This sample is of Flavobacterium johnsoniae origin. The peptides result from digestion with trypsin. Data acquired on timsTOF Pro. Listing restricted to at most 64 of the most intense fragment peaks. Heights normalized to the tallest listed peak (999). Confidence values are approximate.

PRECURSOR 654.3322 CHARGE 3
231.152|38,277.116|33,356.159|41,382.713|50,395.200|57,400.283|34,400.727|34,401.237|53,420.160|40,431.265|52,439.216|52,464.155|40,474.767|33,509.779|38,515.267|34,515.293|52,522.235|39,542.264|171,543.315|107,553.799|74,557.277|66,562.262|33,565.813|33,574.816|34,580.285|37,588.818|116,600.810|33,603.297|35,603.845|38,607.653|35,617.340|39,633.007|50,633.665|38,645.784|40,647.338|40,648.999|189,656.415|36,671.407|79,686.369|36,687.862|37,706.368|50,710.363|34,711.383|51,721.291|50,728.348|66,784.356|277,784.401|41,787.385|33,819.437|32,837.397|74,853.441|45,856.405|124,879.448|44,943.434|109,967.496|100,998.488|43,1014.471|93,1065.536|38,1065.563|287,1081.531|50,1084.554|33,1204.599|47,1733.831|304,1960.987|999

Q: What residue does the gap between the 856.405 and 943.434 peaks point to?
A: Gap 87.029: serine (S), residue mass 87.032.

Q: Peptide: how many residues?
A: The peptide is 17 residues long.

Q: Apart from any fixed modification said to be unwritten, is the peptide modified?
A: Yes, as follows: oxidation on M15.

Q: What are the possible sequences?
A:
1. KVTVDKFEASAGWFM[Oxidation]TK, probability 99%

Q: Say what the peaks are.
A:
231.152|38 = n/a,277.116|33 = n/a,356.159|41 = y_5-NH3++,382.713|50 = n/a,395.200|57 = y_3,400.283|34 = n/a,400.727|34 = n/a,401.237|53 = n/a,420.160|40 = n/a,431.265|52 = n/a,439.216|52 = n/a,464.155|40 = n/a,474.767|33 = n/a,509.779|38 = b_9++,515.267|34 = n/a,515.293|52 = n/a,522.235|39 = n/a,542.264|171 = y_4,543.315|107 = b_5,553.799|74 = n/a,557.277|66 = n/a,562.262|33 = n/a,565.813|33 = n/a,574.816|34 = n/a,580.285|37 = n/a,588.818|116 = b_11++,600.810|33 = n/a,603.297|35 = n/a,603.845|38 = n/a,607.653|35 = n/a,617.340|39 = n/a,633.007|50 = n/a,633.665|38 = n/a,645.784|40 = y_11++,647.338|40 = n/a,648.999|189 = n/a,656.415|36 = n/a,671.407|79 = b_6,686.369|36 = n/a,687.862|37 = n/a,706.368|50 = n/a,710.363|34 = b_13++,711.383|51 = n/a,721.291|50 = n/a,728.348|66 = y_5,784.356|277 = n/a,784.401|41 = n/a,787.385|33 = n/a,819.437|32 = n/a,837.397|74 = n/a,853.441|45 = n/a,856.405|124 = y_7,879.448|44 = n/a,943.434|109 = y_8,967.496|100 = n/a,998.488|43 = n/a,1014.471|93 = y_9,1065.536|38 = n/a,1065.563|287 = n/a,1081.531|50 = n/a,1084.554|33 = n/a,1204.599|47 = n/a,1733.831|304 = y_15,1960.987|999 = precursor

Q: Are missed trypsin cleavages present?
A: It contains 2, located after K1 and K6.

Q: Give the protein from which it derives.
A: Porin (SAMN05444388_101124, A0A1M5FVJ1), residues 420 to 436.

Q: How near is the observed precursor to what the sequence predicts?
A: Taking 654.3328 as the calculated m/z, the error equals -0.8 ppm.

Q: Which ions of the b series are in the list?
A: b5, b6, b9, b11 and b13.